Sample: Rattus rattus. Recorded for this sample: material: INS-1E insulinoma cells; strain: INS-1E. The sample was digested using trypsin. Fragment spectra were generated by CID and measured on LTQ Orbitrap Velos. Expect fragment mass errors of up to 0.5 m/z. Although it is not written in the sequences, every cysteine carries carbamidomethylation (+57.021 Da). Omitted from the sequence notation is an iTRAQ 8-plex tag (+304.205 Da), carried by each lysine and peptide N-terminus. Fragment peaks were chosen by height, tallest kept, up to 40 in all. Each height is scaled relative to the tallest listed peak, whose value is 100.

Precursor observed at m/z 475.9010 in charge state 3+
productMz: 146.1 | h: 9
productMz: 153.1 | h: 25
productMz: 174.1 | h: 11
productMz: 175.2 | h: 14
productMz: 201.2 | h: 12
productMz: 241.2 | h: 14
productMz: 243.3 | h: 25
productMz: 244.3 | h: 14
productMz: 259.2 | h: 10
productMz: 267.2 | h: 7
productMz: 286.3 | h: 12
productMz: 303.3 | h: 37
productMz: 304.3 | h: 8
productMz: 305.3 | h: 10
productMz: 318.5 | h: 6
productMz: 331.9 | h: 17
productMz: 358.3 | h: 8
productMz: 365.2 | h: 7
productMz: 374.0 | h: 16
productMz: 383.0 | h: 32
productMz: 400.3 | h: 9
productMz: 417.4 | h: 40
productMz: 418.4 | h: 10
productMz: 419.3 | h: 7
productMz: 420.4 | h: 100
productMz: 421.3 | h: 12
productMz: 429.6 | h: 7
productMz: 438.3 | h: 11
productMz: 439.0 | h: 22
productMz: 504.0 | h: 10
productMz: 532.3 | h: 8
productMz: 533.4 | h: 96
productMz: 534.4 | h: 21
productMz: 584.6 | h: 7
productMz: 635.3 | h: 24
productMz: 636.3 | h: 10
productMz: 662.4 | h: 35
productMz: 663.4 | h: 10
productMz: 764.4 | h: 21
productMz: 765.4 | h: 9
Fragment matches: 420.4 is b1; 533.4 is b2; 417.4 is y3; 303.3 is y2; 662.4 is b3; 383.0 is y5²⁺; 635.3 is y4; 534.4 is b2+i; 764.4 is y5; 175.2 is y1; 421.3 is b1+i; 438.3 is y6-H2O²⁺; 418.4 is y3+i; 504.0 is y7²⁺; 636.3 is y4+i; 663.4 is b3+i; 765.4 is y5+i; 267.2 is b2²⁺; 318.5 is y4²⁺
Peptide: DLEEW[Dioxidation]NQR
Conf.: probable, 90%
Chemical formula: C53[13C]7H92N17[15N]O22
Calculated mass: 1424.6839 Da
Error: -1.9 ppm
Matched intensity: 66%
Bonds covered: 7 of 7
Source protein: Clathrin light chain B (Cltb, P08082)
Residues: 135-142
Observed mass: 1424.681 Da